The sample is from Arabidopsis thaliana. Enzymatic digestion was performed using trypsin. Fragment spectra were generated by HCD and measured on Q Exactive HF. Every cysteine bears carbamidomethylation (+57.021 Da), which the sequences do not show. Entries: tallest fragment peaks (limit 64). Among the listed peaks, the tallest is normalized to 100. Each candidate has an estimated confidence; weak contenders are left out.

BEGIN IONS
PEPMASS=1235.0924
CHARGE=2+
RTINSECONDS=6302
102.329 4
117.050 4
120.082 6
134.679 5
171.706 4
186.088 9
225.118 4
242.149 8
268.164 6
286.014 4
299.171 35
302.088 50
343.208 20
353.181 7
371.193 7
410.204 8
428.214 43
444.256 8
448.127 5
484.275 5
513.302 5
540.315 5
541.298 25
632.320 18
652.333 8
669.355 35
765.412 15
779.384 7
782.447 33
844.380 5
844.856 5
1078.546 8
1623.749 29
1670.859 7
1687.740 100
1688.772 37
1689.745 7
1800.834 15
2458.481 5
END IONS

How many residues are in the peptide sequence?
The peptide has 22 residues.

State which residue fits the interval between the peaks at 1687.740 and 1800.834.
The separation is 113.094, consistent with leucine or isoleucine (L/I) at residue mass 113.084.

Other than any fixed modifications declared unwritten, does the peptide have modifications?
Yes. What should be reported: oxidation on M11.

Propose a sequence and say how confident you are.
NAIELQLPSYM(ox)DGLEFGMTPAR (0.99)

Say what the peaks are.
1687.740 y15 | 428.214 b4 | 669.355 b6 | 299.171 b3 | 782.447 b7 | 1623.749 y15-CH4SO | 541.298 b5 | 343.208 y3 | 632.320 y6 | 1800.834 y16 | 765.412 b7-NH3 | 186.088 b2 | 652.333 b6-NH3 | 410.204 b4-H2O | 242.149 LQ internal | 1078.546 y10 | 444.256 y4 | 371.193 ELQ internal | 353.181 ELQ-H2O internal | 779.384 y7 | 120.082 imm(F) | 513.302 a5 | 484.275 IELQ internal | 844.380 y15^2

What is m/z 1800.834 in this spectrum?
Peak at m/z 1800.834, assigned y16: the last 16 residues (LPSYMDGLEFGMTPAR), charge 1+.

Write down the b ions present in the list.
b2, b3, b4, b5, b6 and b7.

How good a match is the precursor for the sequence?
Error in ppm: -0.5 (calculated m/z 1235.0931).

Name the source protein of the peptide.
DNA-directed RNA polymerase II subunit RPB1 (NRPB1, P18616), residues 1473 to 1494; number of other genes with the same peptide: 1.